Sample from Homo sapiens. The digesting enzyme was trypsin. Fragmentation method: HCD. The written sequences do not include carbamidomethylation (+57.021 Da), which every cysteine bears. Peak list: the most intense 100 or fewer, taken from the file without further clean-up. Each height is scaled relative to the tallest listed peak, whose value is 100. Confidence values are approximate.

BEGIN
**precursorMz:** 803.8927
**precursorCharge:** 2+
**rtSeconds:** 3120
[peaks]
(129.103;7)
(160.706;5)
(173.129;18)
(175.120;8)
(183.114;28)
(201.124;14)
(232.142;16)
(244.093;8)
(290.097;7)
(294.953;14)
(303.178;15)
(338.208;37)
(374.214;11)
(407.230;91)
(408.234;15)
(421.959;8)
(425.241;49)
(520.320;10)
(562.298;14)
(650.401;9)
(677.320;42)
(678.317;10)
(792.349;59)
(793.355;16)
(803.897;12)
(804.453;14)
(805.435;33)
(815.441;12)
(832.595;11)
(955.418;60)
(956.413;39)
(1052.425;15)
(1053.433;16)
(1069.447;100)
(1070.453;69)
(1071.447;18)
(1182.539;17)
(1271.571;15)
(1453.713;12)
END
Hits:
1) [-17.0265]-QILSLNYDDSTAAGR: 99%
Modified residues: cyclisation to pyroglutamate on the N-terminus | Chemical formula: C68H107N19O26 | Precursor mass error: +4.6 ppm | Intensity explained: 83% | From protein: WASH complex subunit 5 (WASHC5, Q12768) | Organism: Homo sapiens | Precursor neutral mass: 1605.771 Da | Order not shown by the fragments: Q1-L3, S10-T11
Marked peaks:
173.129 → internal LS-28
175.120 → y1
183.114 → internal LS-18
201.124 → internal LS
232.142 → y2
303.178 → y3
338.208 → b3
374.214 → y4
407.230 → b4-18
408.234 → b4-18 isotope
425.241 → b4
520.320 → b5-18
562.298 → y6
677.320 → y7
678.317 → y7 isotope
792.349 → y8
793.355 → y8 isotope
803.897 → precursor^2
815.441 → b7
955.418 → y9
956.413 → y9 isotope
1052.425 → y10-17
1053.433 → y10-17 isotope
1069.447 → y10
1070.453 → y10 isotope
1182.539 → y11